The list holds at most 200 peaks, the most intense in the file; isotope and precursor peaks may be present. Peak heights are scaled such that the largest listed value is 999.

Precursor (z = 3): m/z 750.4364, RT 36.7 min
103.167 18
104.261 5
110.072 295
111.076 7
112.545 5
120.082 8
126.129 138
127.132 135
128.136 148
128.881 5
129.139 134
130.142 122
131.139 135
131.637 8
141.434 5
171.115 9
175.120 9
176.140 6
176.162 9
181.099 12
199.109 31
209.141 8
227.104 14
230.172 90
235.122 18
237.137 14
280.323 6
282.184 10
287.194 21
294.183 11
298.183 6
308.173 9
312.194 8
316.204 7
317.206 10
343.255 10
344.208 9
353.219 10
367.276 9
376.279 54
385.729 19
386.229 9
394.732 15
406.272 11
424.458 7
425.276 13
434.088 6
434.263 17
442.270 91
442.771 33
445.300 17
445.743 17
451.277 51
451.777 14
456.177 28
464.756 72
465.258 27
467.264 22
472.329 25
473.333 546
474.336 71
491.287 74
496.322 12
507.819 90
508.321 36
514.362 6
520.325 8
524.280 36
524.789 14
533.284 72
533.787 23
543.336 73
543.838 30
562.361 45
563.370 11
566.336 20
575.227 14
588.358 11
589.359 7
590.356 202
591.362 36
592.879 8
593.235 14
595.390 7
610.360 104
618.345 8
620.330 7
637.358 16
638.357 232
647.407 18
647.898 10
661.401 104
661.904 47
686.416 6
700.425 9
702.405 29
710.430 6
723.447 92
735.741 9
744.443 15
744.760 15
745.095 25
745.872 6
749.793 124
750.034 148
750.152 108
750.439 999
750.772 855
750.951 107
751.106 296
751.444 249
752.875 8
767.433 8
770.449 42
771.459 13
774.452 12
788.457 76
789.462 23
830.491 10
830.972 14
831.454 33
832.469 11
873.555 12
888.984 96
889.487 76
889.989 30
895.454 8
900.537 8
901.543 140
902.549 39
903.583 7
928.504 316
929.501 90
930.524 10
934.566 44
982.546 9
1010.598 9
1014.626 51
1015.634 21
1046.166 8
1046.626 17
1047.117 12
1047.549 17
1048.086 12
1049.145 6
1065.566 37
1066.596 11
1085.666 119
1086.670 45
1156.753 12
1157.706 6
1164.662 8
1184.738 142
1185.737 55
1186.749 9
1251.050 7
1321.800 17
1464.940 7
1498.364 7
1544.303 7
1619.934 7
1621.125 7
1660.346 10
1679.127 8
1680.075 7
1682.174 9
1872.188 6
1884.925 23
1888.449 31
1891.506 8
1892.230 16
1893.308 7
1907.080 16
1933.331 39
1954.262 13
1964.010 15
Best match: (tmt)-GFGVPTLIAVHPENDPK(tmt)
Estimated confidence: 99%
Chemical formula: C98[13C]8H167N23[15N]2O28
Error: +11.2 ppm
Cleavages seen: 15 of 16
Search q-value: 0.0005
Annotated peaks:
- immonium H, 110.072
- immonium H M+1, 111.076
- immonium F, 120.082
- tag reporter, 126.129
- tag reporter, 127.132
- tag reporter, 128.136
- tag reporter, 129.139
- tag reporter, 130.142
- tag reporter, 131.139
- internal AV, 171.115
- internal PT-H2O, 181.099
- internal PT, 199.109
- internal VH-CO, 209.141
- internal PE, 227.104
- tag ion, 230.172
- internal HP, 235.122
- internal VH, 237.137
- b1, 287.194
- internal PTL-H2O, 294.183
- internal AVH, 308.173
- internal PTL, 312.194
- y1, 376.279
- a2, 406.272
- b2, 434.263
- internal PEND, 456.177
- y6++, 464.756
- y6++ M+1, 465.258
- y2, 473.333
- y2 M+1, 474.336
- b3, 491.287
- y7-H2O++, 524.280
- y7++, 533.284
- y7++ M+1, 533.787
- a4, 562.361
- a4 M+1, 563.370
- y3, 588.358
- y3 M+1, 589.359
- b4, 590.356
- b4 M+1, 591.362
- internal PTLIAV, 595.390
- y9++, 618.345
- b11++, 661.401
- b11++ M+1, 661.904
- y4, 702.405
- p-NH3+++, 744.760
- p-NH3+++ M+1, 745.095
- p+++, 750.439
- p+++ M+1, 750.772
- p+++ M+2, 751.106
- p+++ M+3, 751.444
- b6-H2O, 770.449
- b6-H2O M+1, 771.459
- b13++, 774.452
- b6, 788.457
- b6 M+1, 789.462
- y5, 831.454
- b15++, 888.984
- b15++ M+1, 889.487
- b15++ M+2, 889.989
- b7, 901.543
- b7 M+1, 902.549
- y6, 928.504
- y6 M+1, 929.501
- b8, 1014.626
- b8 M+1, 1015.634
- y7-H2O, 1047.549
- y7, 1065.566
- b9, 1085.666
- b9 M+1, 1086.670
- b10, 1184.738
- b10 M+1, 1185.737
- b10 M+2, 1186.749
- b11, 1321.800

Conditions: Protease for the digest: trypsin. The technique used to fragment the peptides was HCD.